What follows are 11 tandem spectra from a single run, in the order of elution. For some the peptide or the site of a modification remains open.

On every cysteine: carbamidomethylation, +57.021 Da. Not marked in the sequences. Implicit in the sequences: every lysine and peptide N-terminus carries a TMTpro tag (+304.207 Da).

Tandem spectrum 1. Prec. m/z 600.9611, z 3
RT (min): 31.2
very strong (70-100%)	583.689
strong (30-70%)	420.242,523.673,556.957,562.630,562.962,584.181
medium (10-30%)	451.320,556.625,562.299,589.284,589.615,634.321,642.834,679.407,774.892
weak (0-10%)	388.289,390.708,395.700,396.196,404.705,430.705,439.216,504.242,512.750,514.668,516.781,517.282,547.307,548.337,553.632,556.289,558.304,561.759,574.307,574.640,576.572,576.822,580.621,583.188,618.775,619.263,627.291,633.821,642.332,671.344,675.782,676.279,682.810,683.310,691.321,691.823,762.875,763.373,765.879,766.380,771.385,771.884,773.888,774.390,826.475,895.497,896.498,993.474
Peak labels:
y(1)	451.320
y(3)	679.407
y(4)	826.475
y(5)	993.474
y(8)++	691.321
b(1)	420.242
b(3)	671.344
b(4)++	404.705
b(8)++	675.782
y(2)-NH3	548.337
y(5)-H3PO4	895.497
y(6)-H3PO4++	516.781
y(8)-H3PO4++	642.332
y(8)-NH3++	682.810
b(4)-H2O++	395.700
b(4)-NH3++	396.196
b(5)-H3PO4++	439.216
b(6)-H3PO4++	512.750
y(6)-H3PO4++ iso1	517.282
b(8)++ iso1	676.279
y(8)-NH3++ iso1	683.310
y(8)++ iso1	691.823
y(5)-H3PO4 iso1	896.498
Sequence: DHNHS(+79.97)FNNK [0.99]
Modified residues: phosphorylation on S5
Formula: C62[13C]14H116N19[15N]4O25P
Theoretical neutral mass: 1799.8601 Da
Protein match: Chloroquine resistance marker protein (PF3D7_1343800, C0H5G6)
Observed mass: 1799.861 Da

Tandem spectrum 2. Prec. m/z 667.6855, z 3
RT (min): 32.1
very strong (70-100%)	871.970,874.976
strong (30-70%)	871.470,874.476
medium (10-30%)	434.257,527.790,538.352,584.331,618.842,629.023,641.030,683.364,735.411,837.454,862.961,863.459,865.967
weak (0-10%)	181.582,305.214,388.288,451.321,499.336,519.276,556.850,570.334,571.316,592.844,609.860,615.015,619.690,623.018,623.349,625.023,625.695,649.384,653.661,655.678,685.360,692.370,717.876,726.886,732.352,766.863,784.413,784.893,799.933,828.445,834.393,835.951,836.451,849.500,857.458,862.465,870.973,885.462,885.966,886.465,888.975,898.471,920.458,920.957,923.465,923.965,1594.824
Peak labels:
y(1)	451.321
y(2)	538.352
y(4)	834.393
b(1)	434.257
b(2)	571.316
b(3)	685.360
b(5)	898.471
b(6)++	527.790
b(7)++	584.331
b(9)++	732.352
y(3)-H2O	649.384
y(5)-H3PO4	849.500
y(8)-H3PO4++	609.860
y(10)-H3PO4++	735.411
b(6)-NH3++	519.276
b(8)-H3PO4++	618.842
b(9)-H3PO4++	683.364
b(10)-H3PO4++	726.886
b(10)-H2O++	766.863
intact tag	305.214
Sequence: EHNVNRIS(+79.97)ESK [0.99]
Modified residues: phosphorylation on S8
Formula: C69[13C]14H140N21[15N]4O29P
Theoretical neutral mass: 2000.0337 Da
Protein match: non-specific serine/threonine protein kinase (PF3D7_0805700, C0H4R8)
Observed mass: 2000.035 Da

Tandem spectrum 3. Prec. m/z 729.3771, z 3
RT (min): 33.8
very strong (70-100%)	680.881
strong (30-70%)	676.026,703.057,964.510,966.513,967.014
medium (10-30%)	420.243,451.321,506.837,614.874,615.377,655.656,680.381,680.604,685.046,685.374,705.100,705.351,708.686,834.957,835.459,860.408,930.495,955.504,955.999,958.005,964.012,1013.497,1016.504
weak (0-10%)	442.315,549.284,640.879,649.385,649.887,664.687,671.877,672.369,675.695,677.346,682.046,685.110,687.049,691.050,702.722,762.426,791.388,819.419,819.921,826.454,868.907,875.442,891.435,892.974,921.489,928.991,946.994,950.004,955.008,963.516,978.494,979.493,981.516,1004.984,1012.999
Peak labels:
y(1)	451.321
y(2)++	442.315
y(3)++	506.837
y(5)++	614.874
y(8)++	819.419
b(1)	420.243
b(2)	549.284
b(3)	677.346
b(4)	791.388
y(6)-H3PO4++	649.385
y(9)-H3PO4++	834.957
b(5)-H3PO4	860.408
y(5)++ iso1	615.377
y(6)-H3PO4++ iso1	649.887
y(8)++ iso1	819.921
y(9)-H3PO4++ iso1	835.459
Sequence: DEQNS(+79.97)SEEKK [0.85]
Modified residues: phosphorylation on S5
Formula: C70[13C]21H152N17[15N]6O35P
Theoretical neutral mass: 2185.1085 Da
Protein match: Uncharacterized protein (PF3D7_1025400, Q8IJF0)
Observed mass: 2185.109 Da

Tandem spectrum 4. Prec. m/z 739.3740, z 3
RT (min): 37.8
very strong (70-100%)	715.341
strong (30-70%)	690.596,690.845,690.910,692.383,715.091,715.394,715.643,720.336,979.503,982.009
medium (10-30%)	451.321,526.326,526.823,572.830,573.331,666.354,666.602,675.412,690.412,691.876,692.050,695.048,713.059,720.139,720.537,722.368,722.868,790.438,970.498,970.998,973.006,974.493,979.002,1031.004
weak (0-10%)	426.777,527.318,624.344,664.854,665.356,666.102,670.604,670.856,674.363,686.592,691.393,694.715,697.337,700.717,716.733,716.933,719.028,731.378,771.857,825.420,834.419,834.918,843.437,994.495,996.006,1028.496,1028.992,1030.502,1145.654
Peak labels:
y(1)	451.321
y(3)	675.412
y(4)	790.438
b(4)++	572.830
y(6)-H3PO4	974.493
b(6)-H3PO4++	664.854
b(7)-H3PO4++	722.368
b(9)-H3PO4++	834.419
b(4)++ iso1	573.331
b(6)-H3PO4++ iso1	665.356
b(7)-H3PO4++ iso1	722.868
b(9)-H3PO4++ iso1	834.918
Sequence: EKYDS(+79.97)DDSHK [0.90]
Modified residues: phosphorylation on S5
Formula: C74[13C]21H150N17[15N]6O34P
Theoretical neutral mass: 2215.0980 Da
Protein match: Basal complex protein BCP1 (PF3D7_1436200, Q8ILA2)
Observed mass: 2215.100 Da

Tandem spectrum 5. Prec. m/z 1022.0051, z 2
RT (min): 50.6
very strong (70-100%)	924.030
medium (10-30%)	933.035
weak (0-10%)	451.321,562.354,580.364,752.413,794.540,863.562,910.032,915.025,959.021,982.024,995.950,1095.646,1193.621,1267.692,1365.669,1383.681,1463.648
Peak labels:
y(1)	451.321
y(2)	580.364
y(4)	752.413
b(2)	794.540
b(7)	1463.648
y(2)-H2O	562.354
b(3)-H3PO4	863.562
b(5)-H3PO4	1193.621
b(7)-H3PO4	1365.669
Sequence: GKS(+79.97)YS(+79.97)GDEK [0.60] / GKS(+79.97)Y(+79.97)SGDEK [0.15] / GKSY(+79.97)S(+79.97)GDEK [0.10]
Protein match: Trophozoite exported protein 1 (TEX1, Q6LFN2)
Observed mass: 2041.996 Da

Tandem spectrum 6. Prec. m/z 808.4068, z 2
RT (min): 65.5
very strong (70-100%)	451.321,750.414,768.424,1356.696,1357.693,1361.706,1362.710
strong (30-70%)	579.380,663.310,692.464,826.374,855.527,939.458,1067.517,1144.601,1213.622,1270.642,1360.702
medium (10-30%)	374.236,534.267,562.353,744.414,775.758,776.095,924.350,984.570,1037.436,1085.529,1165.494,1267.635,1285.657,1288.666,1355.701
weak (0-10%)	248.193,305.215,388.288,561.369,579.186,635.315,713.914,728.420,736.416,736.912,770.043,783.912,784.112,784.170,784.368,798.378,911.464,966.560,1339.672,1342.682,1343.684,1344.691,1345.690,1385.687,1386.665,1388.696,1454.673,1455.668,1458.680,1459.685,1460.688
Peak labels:
y(1)	451.321
y(2)	579.380
y(3)	692.464
y(4)	855.527
y(5)	984.570
y(6)	1144.601
b(4)	924.350
b(5)	1037.436
b(6)	1165.494
y(2)-H2O	561.369
y(2)-NH3	562.353
y(5)-H2O	966.560
b(2)-H3PO4	534.267
b(3)-H3PO4	663.310
b(4)-H3PO4	826.374
b(5)-H3PO4	939.458
b(6)-H3PO4	1067.517
intact tag	305.215
Sequence: S(+79.97)CEYLQK [0.99]
Modified residues: phosphorylation on S1
Formula: C55[13C]14H113N12[15N]4O23PS
Theoretical neutral mass: 1614.7974 Da
Protein match: RAVE complex protein Rav1 C-terminal domain-containing protein (PF3D7_0804500, A0A143ZZV5)
Observed mass: 1614.799 Da

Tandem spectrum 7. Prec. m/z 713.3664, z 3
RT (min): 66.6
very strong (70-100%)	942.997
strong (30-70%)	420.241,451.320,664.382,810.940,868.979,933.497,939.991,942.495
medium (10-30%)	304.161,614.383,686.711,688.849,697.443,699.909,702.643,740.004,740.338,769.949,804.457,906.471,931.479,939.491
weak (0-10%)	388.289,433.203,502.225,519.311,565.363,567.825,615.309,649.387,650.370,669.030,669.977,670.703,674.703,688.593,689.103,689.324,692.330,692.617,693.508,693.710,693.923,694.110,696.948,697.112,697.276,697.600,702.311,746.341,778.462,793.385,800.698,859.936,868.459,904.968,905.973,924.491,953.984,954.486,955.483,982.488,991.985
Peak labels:
y(2)	304.161
y(3)	433.203
y(11)++	859.936
b(1)	420.241
b(2)	519.311
b(4)	793.385
b(5)	906.471
b(8)++	769.949
b(11)++	982.488
y(4)-H3PO4	502.225
y(5)-H3PO4	615.309
y(7)-H3PO4++	567.825
y(11)-H3PO4++	810.940
b(9)-H3PO4++	804.457
b(10)-H3PO4++	868.979
b(11)-H3PO4++	933.497
Sequence: DVCNLSKLS(+79.97)EER [0.98]
Modified residues: phosphorylation on S9
Formula: C74[13C]14H151N20[15N]4O32PS
Theoretical neutral mass: 2137.0736 Da
Protein match: Divalent metal transporter 1 (FVRT1, Q8I3M7)
Observed mass: 2137.077 Da

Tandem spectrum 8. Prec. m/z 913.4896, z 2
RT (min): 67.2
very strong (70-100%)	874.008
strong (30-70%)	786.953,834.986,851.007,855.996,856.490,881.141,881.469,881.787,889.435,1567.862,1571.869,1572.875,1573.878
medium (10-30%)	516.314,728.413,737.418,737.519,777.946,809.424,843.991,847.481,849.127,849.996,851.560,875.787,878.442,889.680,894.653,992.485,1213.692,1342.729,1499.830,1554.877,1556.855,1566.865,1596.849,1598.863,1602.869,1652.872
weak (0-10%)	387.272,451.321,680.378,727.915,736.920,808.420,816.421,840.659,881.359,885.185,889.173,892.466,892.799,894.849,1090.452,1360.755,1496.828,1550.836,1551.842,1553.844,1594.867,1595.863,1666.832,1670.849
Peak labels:
y(3)	387.272
y(4)	516.314
y(6)	808.420
b(1)	737.519
b(2)	851.560
b(7)-H3PO4++	727.915
Sequence: KNS(+79.97)YEELVR [0.90]
Modified residues: phosphorylation on S3
Formula: C65[13C]14H131N16[15N]4O26P
Theoretical neutral mass: 1824.9632 Da
Protein match: histone acetyltransferase (PF3D7_0416400, C0H4A7)
Observed mass: 1824.965 Da

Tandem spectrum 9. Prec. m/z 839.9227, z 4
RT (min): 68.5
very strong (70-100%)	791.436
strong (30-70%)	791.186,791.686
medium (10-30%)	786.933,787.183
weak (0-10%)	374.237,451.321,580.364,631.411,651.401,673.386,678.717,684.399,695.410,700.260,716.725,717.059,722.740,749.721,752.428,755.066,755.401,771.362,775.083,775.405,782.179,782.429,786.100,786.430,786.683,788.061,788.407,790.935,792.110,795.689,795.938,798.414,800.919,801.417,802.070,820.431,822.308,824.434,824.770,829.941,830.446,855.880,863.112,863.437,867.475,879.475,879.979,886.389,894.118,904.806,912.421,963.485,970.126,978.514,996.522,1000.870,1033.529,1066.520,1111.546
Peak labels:
y(1)	451.321
y(2)	580.364
y(3)	651.401
y(5)	867.475
y(6)	996.522
y(7)	1111.546
y(9)++	829.941
y(10)++	879.475
y(13)+++	824.434
b(4)	771.362
b(5)	886.389
y(6)-H2O	978.514
b(4)-H3PO4	673.386
b(5)-H3PO4	788.407
b(9)-H3PO4++	800.919
b(9)-H3PO4++ iso1	801.417
y(9)++ iso1	830.446
y(10)++ iso1	879.979
Sequence: S(+79.97)LGEDNKS(+79.97)VKDDESEAEK [0.90]
Modified residues: phosphorylation on S1 and phosphorylation on S8
Formula: C111[13C]28H232N26[15N]8O55P2
Theoretical neutral mass: 3355.6580 Da
Protein match: RNA-binding protein musashi, putative (PF3D7_0916700, Q8I2Y5)
Observed mass: 3355.662 Da

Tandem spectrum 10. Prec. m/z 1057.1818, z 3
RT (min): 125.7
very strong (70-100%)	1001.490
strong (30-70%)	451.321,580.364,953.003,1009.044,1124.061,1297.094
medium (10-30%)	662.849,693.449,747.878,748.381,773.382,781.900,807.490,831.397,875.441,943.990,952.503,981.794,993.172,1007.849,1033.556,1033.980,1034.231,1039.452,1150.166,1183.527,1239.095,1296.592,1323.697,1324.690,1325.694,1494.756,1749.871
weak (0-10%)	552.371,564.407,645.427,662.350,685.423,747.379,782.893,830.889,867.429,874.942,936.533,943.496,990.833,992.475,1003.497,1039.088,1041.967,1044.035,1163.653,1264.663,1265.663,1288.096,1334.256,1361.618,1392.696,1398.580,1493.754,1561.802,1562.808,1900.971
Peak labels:
y(1)	451.321
y(2)	580.364
y(3)	693.449
y(4)	807.490
y(5)	936.533
y(7)	1163.653
y(8)	1323.697
y(8)++	662.350
b(3)	645.427
b(9)	1392.696
b(10)	1493.754
y(6)-NH3	1033.556
y(8)++ iso1	662.849
b(10) iso1	1494.756
Sequence: NILNM(+15.99)LDEETSS(+79.97)VCINENLEK [0.50] / NILNM(+15.99)LDEETS(+79.97)SVCINENLEK [0.45]
Protein match: Coatomer subunit beta, putative (PF3D7_1429800, Q8ILG6)
Observed mass: 3168.524 Da

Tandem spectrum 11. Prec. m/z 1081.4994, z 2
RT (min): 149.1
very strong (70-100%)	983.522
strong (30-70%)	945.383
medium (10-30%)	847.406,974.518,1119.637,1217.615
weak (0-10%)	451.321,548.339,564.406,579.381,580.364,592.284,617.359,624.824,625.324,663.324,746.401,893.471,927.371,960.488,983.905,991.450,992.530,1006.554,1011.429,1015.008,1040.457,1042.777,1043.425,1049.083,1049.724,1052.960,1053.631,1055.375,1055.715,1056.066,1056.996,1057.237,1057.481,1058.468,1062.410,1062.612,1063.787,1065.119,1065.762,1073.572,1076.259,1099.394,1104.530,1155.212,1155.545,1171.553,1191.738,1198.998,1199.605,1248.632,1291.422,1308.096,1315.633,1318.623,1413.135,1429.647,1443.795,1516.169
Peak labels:
y(8)	945.383
y(9)	1058.468
y(10)	1171.553
y(11)	1318.623
b(3)	548.339
b(6)	991.450
b(7)	1104.530
b(8)	1217.615
y(5)-H3PO4	592.284
y(6)-H3PO4	663.324
y(8)-H3PO4	847.406
y(8)-H2O	927.371
y(9)-H3PO4	960.488
y(9)-H2O	1040.457
y(10)-H3PO4	1073.572
y(12)-H2O	1429.647
b(4)-H3PO4	617.359
b(5)-H3PO4	746.401
b(6)-H3PO4	893.471
b(7)-H3PO4	1006.554
b(8)-H3PO4	1119.637
b(8)-H2O	1199.605
Sequence: SGVS(+79.97)EFLLPSAS(+79.97)QYGR [0.95]
Modified residues: phosphorylation on S4 and phosphorylation on S12
Formula: C83[13C]7H143N21[15N]2O34P2
Theoretical neutral mass: 2160.9819 Da
Protein match: Uncharacterized protein (PF3D7_0407700, Q9U0K9)
Observed mass: 2160.984 Da

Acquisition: The analysed material came from Plasmodium falciparum 3D7. Saponin-lysed schizonts, urea extraction, LysC/trypsin digestion, TMTpro 18-plex labelling, SMOAC (TiO2 and Fe-NTA) phosphopeptide enrichment, high-pH reversed-phase fractionation; nanoLC on 50 cm EASY-Spray column, Orbitrap DDA with HCD MS2 and SPS MS3. Sample details: strain: 3D7; material: schizonts; treatment: compound 2 for 2 h then washout for 15 min; extract: phosphopeptides (SMOAC TiO2 and Fe-NTA), high pH reversed-phase fraction; tmt mix: PKG-GFP control, pkg T695A and pkg T695E lines (rapamycin treated), 3 biological x 2 technical replicates; fraction: 4. Enzyme: trypsin. Measured on Orbitrap Eclipse (CID).